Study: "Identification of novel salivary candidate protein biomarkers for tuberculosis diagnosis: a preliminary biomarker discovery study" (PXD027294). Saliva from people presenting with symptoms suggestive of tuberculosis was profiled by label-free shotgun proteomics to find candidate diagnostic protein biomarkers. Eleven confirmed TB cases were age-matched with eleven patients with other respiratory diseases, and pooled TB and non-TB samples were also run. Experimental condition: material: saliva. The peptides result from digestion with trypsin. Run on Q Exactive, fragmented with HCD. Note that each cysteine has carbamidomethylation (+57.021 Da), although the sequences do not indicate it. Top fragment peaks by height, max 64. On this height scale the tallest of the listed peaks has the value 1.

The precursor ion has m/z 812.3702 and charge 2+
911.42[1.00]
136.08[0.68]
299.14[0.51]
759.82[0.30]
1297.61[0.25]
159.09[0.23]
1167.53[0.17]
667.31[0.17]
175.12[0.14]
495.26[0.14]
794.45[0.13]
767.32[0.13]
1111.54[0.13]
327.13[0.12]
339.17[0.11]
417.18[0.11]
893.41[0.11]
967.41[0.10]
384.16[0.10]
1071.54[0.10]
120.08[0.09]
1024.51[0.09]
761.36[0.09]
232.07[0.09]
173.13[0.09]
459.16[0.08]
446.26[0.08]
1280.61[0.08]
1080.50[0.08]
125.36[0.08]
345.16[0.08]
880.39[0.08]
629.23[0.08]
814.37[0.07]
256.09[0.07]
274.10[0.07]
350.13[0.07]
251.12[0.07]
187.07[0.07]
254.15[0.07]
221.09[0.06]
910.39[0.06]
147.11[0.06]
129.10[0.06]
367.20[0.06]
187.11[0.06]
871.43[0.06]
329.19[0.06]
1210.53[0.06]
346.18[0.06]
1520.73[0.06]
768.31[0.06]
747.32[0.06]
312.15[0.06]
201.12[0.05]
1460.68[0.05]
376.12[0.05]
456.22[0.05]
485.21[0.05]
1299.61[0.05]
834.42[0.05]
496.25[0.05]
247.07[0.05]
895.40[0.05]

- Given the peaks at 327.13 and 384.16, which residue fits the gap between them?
  The two peaks differ by 57.03; this matches glycine (G), residue mass 57.02.

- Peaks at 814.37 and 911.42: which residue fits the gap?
  Gap 97.05: proline (P), residue mass 97.05.

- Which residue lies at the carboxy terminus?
  K (lysine).

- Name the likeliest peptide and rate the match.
  YYGESLPFGDNSFK [0.99]

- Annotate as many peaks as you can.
  - immonium F, 120.08
- y1-H2O, 129.10
- immonium Y, 136.08
- y1, 147.11
- internal-SL-CO, 173.13
- internal-GE, 187.07
- internal-SL, 201.12
- internal-YG, 221.09
- internal-GES-H2O, 256.09
- internal-GES, 274.10
- a2, 299.14
- b2, 327.13
- internal-YGE, 350.13
- b3, 384.16
- internal-PFGD, 417.18
- y8++, 456.22
- y4, 495.26
- y6, 667.31
- y7, 814.37
- y8-H2O, 893.41
- y8, 911.42
- y9, 1024.51
- y10, 1111.54
- y12, 1297.61
- y13, 1460.68

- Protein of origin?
  Lysosomal Pro-X carboxypeptidase (PRCP, P42785), residues 124 to 137.

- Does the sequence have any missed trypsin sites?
  None.

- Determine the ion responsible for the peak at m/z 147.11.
  The ion at m/z 147.11 is y1, corresponding to the last residue (K), charge 1+.